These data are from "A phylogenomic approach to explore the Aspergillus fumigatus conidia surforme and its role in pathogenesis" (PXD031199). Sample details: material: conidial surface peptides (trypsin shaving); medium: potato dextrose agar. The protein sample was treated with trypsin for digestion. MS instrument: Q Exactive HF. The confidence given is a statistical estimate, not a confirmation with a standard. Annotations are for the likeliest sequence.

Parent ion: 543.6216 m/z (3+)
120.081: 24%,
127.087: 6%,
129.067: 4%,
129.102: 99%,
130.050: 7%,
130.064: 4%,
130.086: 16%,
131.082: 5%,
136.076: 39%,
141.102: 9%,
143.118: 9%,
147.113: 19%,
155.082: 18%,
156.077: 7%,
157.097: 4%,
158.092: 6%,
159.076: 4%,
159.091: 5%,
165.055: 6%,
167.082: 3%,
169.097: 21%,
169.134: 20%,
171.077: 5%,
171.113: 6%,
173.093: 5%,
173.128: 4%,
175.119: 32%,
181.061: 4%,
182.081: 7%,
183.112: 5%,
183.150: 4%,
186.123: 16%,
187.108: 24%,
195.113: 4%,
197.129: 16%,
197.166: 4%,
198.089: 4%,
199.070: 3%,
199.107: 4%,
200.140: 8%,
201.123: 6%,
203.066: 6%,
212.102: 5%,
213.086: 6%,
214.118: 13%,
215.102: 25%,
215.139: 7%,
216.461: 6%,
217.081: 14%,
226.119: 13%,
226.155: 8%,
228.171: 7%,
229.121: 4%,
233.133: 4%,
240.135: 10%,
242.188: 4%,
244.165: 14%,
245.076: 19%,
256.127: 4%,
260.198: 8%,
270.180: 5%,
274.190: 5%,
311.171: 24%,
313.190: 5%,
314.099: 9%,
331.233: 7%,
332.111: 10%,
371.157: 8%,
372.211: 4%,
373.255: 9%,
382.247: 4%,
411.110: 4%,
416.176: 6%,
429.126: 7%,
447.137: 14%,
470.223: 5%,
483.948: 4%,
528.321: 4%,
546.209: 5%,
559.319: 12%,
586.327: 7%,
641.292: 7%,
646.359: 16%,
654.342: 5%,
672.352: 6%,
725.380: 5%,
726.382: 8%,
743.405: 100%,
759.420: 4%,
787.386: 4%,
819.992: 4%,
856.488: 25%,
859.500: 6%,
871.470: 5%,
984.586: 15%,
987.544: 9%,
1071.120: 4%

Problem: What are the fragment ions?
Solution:
158.092	y1-NH3
175.119	y1
187.108	a2
215.102	b2
274.190	y2
314.099	internal DES-H2O
332.111	internal DES
371.157	internal PSGE
372.211	y7++
373.255	y3
447.137	internal DESD
470.223	internal PSGEV
546.209	b5
559.319	y5
646.359	y6
726.382	y7-NH3
743.405	y7
856.488	y8
984.586	y9

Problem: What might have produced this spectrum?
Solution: {"VDESDVKLPSGEVVR": "confident"}

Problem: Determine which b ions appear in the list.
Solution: b2 and b5.